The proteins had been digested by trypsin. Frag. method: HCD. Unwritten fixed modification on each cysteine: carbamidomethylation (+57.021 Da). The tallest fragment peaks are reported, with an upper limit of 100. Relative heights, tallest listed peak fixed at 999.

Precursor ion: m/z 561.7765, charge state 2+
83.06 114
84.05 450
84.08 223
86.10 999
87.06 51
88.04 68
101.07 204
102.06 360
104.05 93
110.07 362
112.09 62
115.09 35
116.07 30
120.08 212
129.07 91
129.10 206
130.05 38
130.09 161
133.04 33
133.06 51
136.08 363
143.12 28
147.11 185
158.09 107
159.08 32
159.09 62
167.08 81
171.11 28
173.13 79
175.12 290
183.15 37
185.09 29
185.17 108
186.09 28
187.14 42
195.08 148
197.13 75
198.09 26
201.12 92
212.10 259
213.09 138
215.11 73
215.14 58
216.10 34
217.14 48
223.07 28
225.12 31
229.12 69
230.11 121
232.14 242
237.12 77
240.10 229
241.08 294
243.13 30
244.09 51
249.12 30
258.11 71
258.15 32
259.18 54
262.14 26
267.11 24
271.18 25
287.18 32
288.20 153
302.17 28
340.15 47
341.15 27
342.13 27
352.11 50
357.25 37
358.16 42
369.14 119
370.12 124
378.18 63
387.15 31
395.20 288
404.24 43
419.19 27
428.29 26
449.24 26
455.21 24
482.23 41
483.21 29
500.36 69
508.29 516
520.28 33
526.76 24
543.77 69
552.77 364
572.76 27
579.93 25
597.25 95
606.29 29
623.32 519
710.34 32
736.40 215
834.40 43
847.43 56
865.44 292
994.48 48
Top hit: QEELDLYGR - near certain, 99%
Precursor error: +2.8 ppm; Explained intensity: 62%; Bond coverage: 8 of 8; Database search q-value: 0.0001; Measured neutral mass: 1121.538 Da
Marked peaks: 84.05 = immonium E-H2O | 86.10 = immonium L/I | 88.04 = immonium D | 101.07 = a1 | 102.06 = immonium E | 112.09 = immonium R-NH3 | 136.08 = immonium Y | 158.09 = y1-NH3 | 175.12 = y1 | 201.12 = int LD-CO | 215.11 = y2-NH3 | 215.14 = int EL-CO | 225.12 = int EL-H2O | 229.12 = int LD | 230.11 = a2 | 232.14 = y2 | 240.10 = b2-H2O | 241.08 = b2-NH3 | 243.13 = int EL | 258.11 = b2 | 340.15 = int ELD-H2O | 358.16 = int ELD | 369.14 = b3-H2O | 370.12 = b3-NH3 | 378.18 = y3-NH3 | 387.15 = b3 | 395.20 = y3 | 482.23 = b4-H2O | 483.21 = b4-NH3 | 508.29 = y4 | 552.77 = precursor-H2O^2+ | 597.25 = b5-H2O | 606.29 = y5-NH3 | 623.32 = y5 | 710.34 = b6-H2O | 736.40 = y6 | 847.43 = y7-H2O | 865.44 = y7 | 994.48 = y8